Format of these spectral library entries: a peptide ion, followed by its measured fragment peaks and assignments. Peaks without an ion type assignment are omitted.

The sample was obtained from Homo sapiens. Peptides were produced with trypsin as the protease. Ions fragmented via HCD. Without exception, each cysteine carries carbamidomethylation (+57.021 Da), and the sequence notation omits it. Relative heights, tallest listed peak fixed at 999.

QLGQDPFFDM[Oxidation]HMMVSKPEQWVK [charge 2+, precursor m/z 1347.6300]
432.260, 80 (y3)
507.225, 112 (int. DPFF)
524.247, 248 (b5-H2O)
525.234, 97 (b5-NH3)
541.238, 61 (int. PEQW)
560.327, 83 (y4)
622.292, 92 (b6-NH3)
786.412, 549 (y6)
914.510, 72 (y7)
1001.543, 294 (y8)
1045.013, 283 (y17-CH4SO²⁺)
1077.009, 316 (y17²⁺)
1077.505, 595 (y17²⁺ 13C)
1100.625, 94 (y9)
1134.509, 64 (y18²⁺)
1231.650, 112 (y10)
1266.078, 78 (b21-NH3²⁺)
1338.641, 95 (p-H2O²⁺)
1339.118, 999 (p-NH3²⁺)
1362.707, 168 (y11)
1646.782, 80 (y13)
1891.825, 89 (b16-NH3)
Confidence: 0.90
Close rivals: QLGQDPFFDMHM[Oxidation]MVSKPEQWVK, probability 0.05

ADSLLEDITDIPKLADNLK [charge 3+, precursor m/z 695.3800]
129.102, 53 (y1-H2O)
130.086, 25 (y1-NH3)
147.113, 95 (y1)
159.076, 116 (a2)
173.128, 215 (int. SL-CO)
183.113, 22 (int. SL-H2O)
187.071, 207 (b2)
199.180, 46 (int. LL-CO)
201.123, 200 (int. SL)
203.066, 27 (int. DS)
215.139, 72 (int. IT)
217.081, 19 (int. TD)
226.154, 58 (int. PK)
227.175, 25 (int. LL)
229.118, 60 (int. DI)
243.133, 88 (int. LE)
245.076, 79 (int. ED)
256.093, 283 (b3-H2O)
260.197, 39 (y2)
274.103, 379 (b3)
296.197, 23 (int. SLL-H2O)
298.139, 83 (int. DSL-H2O)
300.156, 25 (int. LAD)
312.155, 58 (int. DIT-H2O)
314.207, 57 (int. SLL)
316.151, 53 (int. DSL)
330.165, 107 (int. DIT)
340.150, 19 (int. LED-H2O)
358.161, 288 (int. LED)
369.176, 225 (b4-H2O)
374.239, 123 (y3)
387.185, 123 (b4)
429.234, 19 (int. DSLL)
443.248, 83 (int. SLLE)
445.193, 92 (int. DITD)
449.772, 77 (y8²⁺)
459.209, 46 (int. EDIT)
471.244, 59 (int. LLED)
472.275, 54 (a5)
482.256, 27 (b5-H2O)
489.264, 56 (y4)
500.272, 42 (b5)
506.313, 54 (y9²⁺)
525.303, 44 (int. PKLAD)
560.302, 93 (y5)
563.824, 21 (y10²⁺)
614.351, 193 (y11²⁺)
639.345, 58 (int. PKLADN)
670.892, 188 (y12²⁺)
673.390, 106 (y6)
728.406, 341 (y13²⁺)
783.923, 149 (y14-H2O²⁺)
792.927, 704 (y14²⁺)
801.476, 24 (y7)
840.462, 20 (y15-H2O²⁺)
849.469, 658 (y15²⁺)
880.529, 25 (y8-H2O)
881.507, 62 (y8-NH3)
898.535, 999 (y8)
906.016, 76 (y16²⁺)
949.523, 107 (y17²⁺)
1007.036, 21 (y18²⁺)
1011.621, 143 (y9)
1126.645, 145 (y10)
1227.697, 259 (y11)
Confidence: 0.90